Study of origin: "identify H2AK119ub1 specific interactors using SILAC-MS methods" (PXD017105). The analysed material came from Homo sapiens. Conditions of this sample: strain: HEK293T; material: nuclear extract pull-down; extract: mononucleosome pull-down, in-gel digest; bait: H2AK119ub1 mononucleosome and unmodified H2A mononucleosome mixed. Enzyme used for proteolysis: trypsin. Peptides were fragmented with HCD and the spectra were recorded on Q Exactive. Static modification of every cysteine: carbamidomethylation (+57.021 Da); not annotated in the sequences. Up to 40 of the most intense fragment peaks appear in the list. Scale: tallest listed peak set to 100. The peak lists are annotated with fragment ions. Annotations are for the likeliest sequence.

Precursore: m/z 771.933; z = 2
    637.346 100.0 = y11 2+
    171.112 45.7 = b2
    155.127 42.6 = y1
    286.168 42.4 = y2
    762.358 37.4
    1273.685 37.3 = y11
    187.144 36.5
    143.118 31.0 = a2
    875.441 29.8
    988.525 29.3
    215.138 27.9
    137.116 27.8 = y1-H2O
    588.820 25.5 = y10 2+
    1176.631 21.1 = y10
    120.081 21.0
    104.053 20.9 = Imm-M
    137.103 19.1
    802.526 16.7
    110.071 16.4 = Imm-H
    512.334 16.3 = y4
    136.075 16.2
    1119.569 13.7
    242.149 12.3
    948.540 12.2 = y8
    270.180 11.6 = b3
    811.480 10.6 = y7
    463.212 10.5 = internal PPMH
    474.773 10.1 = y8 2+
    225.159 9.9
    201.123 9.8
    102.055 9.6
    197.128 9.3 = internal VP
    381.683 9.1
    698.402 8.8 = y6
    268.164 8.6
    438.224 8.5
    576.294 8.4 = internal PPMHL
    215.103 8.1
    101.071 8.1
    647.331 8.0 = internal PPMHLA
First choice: GLVPPMHLADILMK[Label:13C(6)15N(2)]
Assignment confidence: 99%
Modified residues: a heavy SILAC label on K14
Theoretical neutral mass: 1541.8553 Da
Share of listed intensity explained: 61%
Bond coverage: 9 of 13
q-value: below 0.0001
Protein: Protein RRP5 homolog (PDCD11, Q14690)
Location: 478-491
Taxon: Homo sapiens
Stretches of unproven order: G1-L2, P5-M6, A9-D10